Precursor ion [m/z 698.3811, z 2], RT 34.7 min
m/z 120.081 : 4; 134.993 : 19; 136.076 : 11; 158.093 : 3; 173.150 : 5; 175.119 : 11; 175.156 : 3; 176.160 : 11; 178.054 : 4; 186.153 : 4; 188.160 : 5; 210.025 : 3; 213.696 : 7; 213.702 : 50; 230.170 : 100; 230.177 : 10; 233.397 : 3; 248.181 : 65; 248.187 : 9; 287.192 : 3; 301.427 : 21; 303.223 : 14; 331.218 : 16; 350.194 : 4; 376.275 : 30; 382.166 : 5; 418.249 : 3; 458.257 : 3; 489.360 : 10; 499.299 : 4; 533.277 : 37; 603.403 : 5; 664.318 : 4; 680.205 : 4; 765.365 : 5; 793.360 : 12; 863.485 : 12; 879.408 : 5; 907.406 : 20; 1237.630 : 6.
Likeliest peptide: [TMT6plex]-TSN[Deamidated]MENIK[TMT6plex], probability 99%
Chemical formula: C53[13C]8H104N12[15N]2O20S
Intensity explained: 50%
Bonds covered: 7 of 7
Species: Mus musculus
Neutral mass: 1394.748 Da
Interpreted peaks: 376.275 [y1]; 489.360 [y2]; 603.403 [y3]; 863.485 [y5]; 331.218 [b1]; 418.249 [b2]; 533.277 [b3]; 664.318 [b4]; 793.360 [b5]; 907.406 [b6]; 303.223 [a1]; 765.365 [a5]; 879.408 [a6]; 230.170 [intact tag]

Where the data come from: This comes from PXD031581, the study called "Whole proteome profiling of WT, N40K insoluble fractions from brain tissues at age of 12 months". Sample source (organism): Mus musculus. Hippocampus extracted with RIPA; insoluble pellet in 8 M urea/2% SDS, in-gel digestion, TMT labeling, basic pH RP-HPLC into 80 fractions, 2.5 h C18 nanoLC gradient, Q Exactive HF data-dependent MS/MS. The sample: run type: fraction series; material: hippocampus; time: 12 months of age; extract: RIPA-insoluble fraction (8 M urea, 2% SDS); tmt mix: wild type and N40K transgenic; fraction: 34. The protein sample was treated with trypsin for digestion. Acquired on Q Exactive HF with HCD.